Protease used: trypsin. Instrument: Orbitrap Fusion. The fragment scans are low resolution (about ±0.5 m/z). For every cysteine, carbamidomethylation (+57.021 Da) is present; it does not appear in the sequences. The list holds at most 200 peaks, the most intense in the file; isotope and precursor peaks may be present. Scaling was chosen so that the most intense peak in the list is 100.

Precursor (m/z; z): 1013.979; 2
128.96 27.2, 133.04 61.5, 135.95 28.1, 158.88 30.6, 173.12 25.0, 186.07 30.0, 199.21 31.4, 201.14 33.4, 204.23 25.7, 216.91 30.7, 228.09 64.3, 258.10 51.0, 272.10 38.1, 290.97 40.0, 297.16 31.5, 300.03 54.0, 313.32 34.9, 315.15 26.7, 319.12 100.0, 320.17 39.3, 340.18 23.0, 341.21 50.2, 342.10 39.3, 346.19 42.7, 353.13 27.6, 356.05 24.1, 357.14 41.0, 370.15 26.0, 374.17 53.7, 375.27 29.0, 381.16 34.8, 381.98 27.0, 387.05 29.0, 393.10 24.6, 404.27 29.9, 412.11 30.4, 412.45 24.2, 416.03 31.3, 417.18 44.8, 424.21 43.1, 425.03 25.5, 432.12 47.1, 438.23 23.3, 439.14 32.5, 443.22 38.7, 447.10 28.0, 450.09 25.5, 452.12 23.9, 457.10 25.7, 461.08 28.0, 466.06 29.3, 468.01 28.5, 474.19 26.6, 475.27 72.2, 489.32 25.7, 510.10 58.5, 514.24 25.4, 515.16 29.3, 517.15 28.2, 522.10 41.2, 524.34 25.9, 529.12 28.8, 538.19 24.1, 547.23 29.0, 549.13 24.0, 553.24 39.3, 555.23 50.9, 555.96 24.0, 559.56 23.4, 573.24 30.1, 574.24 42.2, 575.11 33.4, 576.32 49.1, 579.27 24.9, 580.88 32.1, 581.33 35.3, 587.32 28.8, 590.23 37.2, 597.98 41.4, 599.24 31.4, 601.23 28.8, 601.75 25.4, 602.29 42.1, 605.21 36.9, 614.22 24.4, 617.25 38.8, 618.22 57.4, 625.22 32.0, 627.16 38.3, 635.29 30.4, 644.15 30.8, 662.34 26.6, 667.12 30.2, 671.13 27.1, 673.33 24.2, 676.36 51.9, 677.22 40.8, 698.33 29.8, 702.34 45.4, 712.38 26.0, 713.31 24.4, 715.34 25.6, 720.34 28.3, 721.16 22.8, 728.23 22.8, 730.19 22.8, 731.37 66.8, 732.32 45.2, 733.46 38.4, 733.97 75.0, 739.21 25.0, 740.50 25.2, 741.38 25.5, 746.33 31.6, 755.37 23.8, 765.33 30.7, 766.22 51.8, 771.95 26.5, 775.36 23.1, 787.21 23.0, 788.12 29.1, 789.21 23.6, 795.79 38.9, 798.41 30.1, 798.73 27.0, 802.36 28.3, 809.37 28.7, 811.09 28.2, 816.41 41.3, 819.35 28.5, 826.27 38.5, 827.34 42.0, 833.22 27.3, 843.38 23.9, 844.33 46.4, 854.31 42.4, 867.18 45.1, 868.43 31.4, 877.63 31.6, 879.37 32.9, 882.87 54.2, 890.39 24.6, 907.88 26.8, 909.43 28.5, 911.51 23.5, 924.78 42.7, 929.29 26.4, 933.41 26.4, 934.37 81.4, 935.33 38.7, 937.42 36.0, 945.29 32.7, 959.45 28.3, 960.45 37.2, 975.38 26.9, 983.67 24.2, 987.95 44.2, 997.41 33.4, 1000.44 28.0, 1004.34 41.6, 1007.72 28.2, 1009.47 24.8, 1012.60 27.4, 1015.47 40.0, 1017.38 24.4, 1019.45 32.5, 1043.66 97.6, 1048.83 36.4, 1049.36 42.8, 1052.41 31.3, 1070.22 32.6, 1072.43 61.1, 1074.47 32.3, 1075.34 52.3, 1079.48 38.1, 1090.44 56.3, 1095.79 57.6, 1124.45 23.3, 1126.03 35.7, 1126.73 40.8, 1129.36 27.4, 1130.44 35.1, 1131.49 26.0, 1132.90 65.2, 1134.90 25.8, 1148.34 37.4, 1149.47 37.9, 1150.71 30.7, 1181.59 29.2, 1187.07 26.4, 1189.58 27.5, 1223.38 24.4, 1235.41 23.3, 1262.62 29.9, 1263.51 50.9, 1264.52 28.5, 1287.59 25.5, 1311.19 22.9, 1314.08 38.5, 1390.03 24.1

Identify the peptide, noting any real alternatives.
{"TGCIWFNTINEDTTGIGK": "99%"}

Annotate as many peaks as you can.
186.07 = y2-H2O, 204.23 = y2, 319.12 = b3, 374.17 = y4, 432.12 = b4, 475.27 = y5, 524.34 = y10²⁺, 576.32 = y6, 618.22 = b5, 673.33 = y7-H2O, 765.33 = b6, 798.41 = y14²⁺, 802.36 = y8-H2O, 879.37 = b7, 934.37 = y9, 935.33 = y9 isotope, 1189.58 = b10-H2O, 1262.62 = y12

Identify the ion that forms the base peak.
The ion b3 gives the peak at m/z 319.12; it corresponds to the first 3 residues (TGC), charge 1+.